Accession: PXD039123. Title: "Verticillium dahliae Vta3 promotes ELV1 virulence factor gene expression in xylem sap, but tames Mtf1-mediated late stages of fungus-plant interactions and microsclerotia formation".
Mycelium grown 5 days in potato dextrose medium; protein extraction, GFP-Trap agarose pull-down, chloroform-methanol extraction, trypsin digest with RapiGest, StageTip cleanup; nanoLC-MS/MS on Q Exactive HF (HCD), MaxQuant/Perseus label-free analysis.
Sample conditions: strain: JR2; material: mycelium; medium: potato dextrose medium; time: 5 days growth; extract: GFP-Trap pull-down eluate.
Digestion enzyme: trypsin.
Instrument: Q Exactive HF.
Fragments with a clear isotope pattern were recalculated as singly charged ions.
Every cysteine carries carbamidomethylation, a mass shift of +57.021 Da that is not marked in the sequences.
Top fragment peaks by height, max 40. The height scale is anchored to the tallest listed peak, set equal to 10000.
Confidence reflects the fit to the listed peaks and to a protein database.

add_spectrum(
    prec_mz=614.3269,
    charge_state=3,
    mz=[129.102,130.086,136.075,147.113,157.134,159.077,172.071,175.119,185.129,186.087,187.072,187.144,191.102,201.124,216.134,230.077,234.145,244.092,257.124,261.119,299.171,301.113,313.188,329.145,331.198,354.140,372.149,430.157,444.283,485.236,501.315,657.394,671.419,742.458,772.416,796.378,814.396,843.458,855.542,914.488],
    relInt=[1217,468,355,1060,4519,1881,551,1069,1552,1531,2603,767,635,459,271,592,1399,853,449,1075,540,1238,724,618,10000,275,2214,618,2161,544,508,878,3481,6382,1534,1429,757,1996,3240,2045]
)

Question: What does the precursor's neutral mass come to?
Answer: By the relation M = (m/z − 1.00728) × 3, M is 1839.959 Da.

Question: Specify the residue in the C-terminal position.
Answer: That is lysine (K).

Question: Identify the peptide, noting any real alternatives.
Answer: {"AINGEEVTLAADNVLPSK": "confident, 99%"}

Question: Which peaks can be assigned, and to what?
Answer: y_1-H2O 129.10; y_1-NH3 130.09; y_1 147.11; a_2 157.13; GE-CO internal 159.08; NG internal 172.07; b_2 185.13; GE internal 187.07; VT internal 201.12; y_2-H2O 216.13; DN internal 230.08; y_2 234.15; b_3 299.17; NGE internal 301.11; y_3-H2O 313.19; DNV internal 329.15; y_3 331.20; AADN internal 372.15; NGEE internal 430.16; y_4 444.28; b_5 485.24; y_6 657.39; y_7 772.42; b_8-H2O 796.38; b_8 814.40; y_8 843.46; y_9 914.49

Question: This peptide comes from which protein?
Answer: Thioredoxin domain-containing protein (BJF96_g6890, A0A2J8CVA9), residues 15 to 32.